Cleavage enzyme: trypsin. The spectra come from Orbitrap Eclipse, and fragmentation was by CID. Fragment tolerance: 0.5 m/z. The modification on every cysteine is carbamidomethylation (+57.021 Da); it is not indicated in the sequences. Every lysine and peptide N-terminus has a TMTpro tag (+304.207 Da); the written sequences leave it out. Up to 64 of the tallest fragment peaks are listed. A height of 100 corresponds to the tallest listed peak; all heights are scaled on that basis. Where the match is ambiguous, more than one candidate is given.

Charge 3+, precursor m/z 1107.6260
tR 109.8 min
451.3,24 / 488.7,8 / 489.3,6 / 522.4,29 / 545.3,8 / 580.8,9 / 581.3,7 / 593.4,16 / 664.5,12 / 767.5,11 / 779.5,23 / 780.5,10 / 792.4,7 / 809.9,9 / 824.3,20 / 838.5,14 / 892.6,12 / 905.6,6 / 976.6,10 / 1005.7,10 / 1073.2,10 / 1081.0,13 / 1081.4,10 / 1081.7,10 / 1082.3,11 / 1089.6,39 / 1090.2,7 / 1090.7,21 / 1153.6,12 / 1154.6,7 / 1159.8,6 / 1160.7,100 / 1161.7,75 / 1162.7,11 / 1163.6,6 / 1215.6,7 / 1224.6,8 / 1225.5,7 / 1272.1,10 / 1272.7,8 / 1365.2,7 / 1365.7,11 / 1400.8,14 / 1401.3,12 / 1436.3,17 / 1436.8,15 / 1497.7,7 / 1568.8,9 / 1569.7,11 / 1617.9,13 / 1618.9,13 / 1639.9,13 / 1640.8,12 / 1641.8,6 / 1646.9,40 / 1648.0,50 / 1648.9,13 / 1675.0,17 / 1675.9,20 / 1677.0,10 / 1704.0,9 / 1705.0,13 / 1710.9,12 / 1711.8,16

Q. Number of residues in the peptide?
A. 28 residues.

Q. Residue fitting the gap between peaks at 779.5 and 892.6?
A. Here the gap is 113.1, a match for leucine or isoleucine (L/I) with its residue mass of 113.1.

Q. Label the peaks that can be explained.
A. y1 +K = 451.3, y2 +A = 522.4, y3 +A = 593.4, y4 +A = 664.5, y5 +D = 779.5, y6 +L = 892.6, y7 +L = 1005.7, y13 = 1617.9, y14 +G = 1675.0, y18++ = 1081.0, y26++ = 1436.8, b6 = 792.4, b7 +L = 905.6, b8 +A = 976.6, b8++ = 488.7, b9 +L = 1089.6, b9++ = 545.3, b10 +A = 1160.7, b10++ = 580.8, b13++ +PYL = 767.5, b14 +I = 1646.9, b14++ = 824.3, b15 +G = 1704.0, b22++ = 1215.6, b23++ +L = 1272.1, y5 isotope = 780.5, b10 isotope = 1161.7, y13 isotope = 1618.9, b14 isotope = 1648.0

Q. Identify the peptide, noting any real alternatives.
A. GSGSAQLALAPYLIGPELDSALLDAAAK, probability 0.99

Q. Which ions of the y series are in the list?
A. y1, y2, y3, y4, y5, y6, y7, y13, y14, y18 and y26.